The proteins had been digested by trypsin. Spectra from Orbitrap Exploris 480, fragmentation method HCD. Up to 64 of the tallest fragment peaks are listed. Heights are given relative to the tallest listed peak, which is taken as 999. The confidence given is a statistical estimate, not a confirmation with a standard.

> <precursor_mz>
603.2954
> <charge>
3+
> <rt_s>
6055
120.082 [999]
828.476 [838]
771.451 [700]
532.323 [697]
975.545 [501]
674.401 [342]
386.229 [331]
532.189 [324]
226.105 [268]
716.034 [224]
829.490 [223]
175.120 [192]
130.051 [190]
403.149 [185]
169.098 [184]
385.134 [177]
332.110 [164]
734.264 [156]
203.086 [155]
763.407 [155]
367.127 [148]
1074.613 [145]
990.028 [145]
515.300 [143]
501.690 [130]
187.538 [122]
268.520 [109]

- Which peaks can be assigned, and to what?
  imm F 120.08, b1 130.05, int(PA) 169.10, y1 175.12, int(MA) 203.09, b3 332.11, b4-H2O 385.13, y7++ 386.23, b4 403.15, y4-NH3 515.30, b5 532.19, y4 532.32, y6 674.40, b7 734.26, y7 771.45, y8 828.48, y9 975.55, y10 1074.61

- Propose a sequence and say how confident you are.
  - (+42.01)-SSDAEMAVFGPAAPFLR (99%)

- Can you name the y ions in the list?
  y1, y4, y6, y7, y8, y9 and y10.

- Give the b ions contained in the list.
  b1, b3, b4, b5 and b7.

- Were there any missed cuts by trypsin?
  It has none.